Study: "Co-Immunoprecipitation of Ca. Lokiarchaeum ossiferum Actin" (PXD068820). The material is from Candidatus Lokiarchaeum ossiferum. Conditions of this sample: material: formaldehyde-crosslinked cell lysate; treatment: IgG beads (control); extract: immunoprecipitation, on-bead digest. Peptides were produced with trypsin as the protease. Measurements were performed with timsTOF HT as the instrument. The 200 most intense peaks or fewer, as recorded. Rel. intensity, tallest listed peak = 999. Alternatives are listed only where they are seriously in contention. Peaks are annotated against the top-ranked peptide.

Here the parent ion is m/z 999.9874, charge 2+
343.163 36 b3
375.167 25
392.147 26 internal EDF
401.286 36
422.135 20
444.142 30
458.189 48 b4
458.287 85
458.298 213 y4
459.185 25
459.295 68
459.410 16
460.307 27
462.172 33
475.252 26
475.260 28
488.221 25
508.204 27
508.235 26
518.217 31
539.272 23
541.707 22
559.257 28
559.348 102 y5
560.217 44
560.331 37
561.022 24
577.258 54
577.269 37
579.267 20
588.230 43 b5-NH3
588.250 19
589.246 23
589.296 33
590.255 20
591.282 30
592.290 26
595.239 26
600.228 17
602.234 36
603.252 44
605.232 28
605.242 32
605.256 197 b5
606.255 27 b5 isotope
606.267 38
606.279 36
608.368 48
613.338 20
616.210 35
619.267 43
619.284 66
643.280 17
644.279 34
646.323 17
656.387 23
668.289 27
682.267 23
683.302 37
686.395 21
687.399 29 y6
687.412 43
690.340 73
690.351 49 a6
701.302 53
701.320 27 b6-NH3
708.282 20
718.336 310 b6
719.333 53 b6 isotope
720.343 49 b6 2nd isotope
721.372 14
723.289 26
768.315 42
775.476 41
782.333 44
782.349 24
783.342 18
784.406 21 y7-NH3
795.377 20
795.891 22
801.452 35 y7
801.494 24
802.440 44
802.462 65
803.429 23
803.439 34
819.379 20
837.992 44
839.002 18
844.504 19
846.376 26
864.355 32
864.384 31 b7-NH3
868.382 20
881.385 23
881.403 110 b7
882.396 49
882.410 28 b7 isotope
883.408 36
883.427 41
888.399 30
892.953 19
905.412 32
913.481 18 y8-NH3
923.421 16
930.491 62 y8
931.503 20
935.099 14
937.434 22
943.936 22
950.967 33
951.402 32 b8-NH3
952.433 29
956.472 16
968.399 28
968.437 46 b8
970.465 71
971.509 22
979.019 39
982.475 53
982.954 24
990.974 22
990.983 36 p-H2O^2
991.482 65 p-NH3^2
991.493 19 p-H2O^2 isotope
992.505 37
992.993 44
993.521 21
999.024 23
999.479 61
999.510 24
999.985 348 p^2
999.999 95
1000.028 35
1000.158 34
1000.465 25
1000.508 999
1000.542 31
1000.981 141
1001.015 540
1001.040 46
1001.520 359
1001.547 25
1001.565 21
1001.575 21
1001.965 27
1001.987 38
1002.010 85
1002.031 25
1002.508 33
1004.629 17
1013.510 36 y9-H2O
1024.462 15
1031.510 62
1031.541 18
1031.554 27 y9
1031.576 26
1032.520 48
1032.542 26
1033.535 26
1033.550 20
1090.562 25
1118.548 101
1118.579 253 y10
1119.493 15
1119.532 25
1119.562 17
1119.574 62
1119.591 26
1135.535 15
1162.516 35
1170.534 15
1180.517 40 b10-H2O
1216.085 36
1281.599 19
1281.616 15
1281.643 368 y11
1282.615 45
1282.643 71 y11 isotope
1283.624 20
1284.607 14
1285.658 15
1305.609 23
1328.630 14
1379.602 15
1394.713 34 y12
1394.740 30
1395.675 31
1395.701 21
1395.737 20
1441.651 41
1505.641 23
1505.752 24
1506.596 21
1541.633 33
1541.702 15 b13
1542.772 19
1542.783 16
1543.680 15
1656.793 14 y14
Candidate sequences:
  VNEDFIYSTENQTPLTK (confidence 99%)
Modified residues: none; Molecular formula: C88H135N21O32; Monoisotopic mass: 1997.9582 Da; Error: +1.0 ppm; Explained intensity: 29%; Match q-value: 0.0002; Observed mass: 1997.960 Da; Stretches of unproven order: V1-E3, P14-K17